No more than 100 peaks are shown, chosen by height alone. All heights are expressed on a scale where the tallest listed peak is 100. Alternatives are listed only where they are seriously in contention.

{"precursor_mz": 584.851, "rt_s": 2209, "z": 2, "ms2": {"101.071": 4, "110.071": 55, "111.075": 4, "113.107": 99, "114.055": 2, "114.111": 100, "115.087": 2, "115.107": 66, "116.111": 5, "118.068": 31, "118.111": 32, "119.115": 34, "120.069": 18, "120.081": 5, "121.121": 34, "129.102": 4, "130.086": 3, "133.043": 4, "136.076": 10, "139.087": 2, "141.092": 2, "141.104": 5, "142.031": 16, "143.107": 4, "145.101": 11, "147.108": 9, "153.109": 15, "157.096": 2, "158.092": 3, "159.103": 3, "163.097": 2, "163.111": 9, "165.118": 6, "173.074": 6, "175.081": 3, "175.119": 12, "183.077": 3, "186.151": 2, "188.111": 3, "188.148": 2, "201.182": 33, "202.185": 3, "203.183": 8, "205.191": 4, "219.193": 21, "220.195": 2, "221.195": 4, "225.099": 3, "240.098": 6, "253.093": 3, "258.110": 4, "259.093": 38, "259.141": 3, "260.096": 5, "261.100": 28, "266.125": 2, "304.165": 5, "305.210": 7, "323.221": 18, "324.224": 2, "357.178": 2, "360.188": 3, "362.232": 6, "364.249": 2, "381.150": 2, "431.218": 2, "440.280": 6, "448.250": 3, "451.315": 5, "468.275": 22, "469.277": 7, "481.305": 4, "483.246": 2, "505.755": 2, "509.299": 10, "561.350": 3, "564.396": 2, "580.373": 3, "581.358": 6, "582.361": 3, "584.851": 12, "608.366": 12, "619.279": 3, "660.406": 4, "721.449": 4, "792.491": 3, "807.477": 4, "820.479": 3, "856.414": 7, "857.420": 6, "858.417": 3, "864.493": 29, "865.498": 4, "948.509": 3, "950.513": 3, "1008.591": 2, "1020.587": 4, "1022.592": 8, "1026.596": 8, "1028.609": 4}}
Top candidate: (+304.21)-GFVIATTR
P(correct): 90%
Modifications: an iTRAQ 8-plex tag on the N-terminus
Chemical formula: C46[13C]7H89N14[15N]O14
Calculated monoisotopic mass: 1167.6919 Da
Share of listed intensity explained: 44%
Bonds covered: 6 of 7
Fragment ions:
- reporter ion, 114.111
- reporter ion, 113.107
- reporter ion, 115.107
- reporter ion, 119.115
- reporter ion, 121.121
- reporter ion, 118.111
- b3+, 608.366
- p++, 584.851
- y1+, 175.119
- b2+, 509.299
- whole tag, 305.210
- b1+, 362.232
- reporter ion, 116.111
- a2+, 481.305
- b4+, 721.449
- y6+, 660.406
- y7+, 807.477
- y2-NH3+, 259.141
- y4+, 448.250
- y1-NH3+, 158.092
- a3+, 580.373
- y3-NH3+, 360.188
- b5+, 792.491
- y4-NH3+, 431.218

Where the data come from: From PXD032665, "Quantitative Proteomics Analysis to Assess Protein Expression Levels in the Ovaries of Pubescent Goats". In terms of species, the sample is from Capra hircus. The sample: strain: Anhui white goat; material: ovary; itraq mix: prepubertal and pubertal ovaries. Proteolysis: trypsin. These spectra were measured on Q Exactive HF.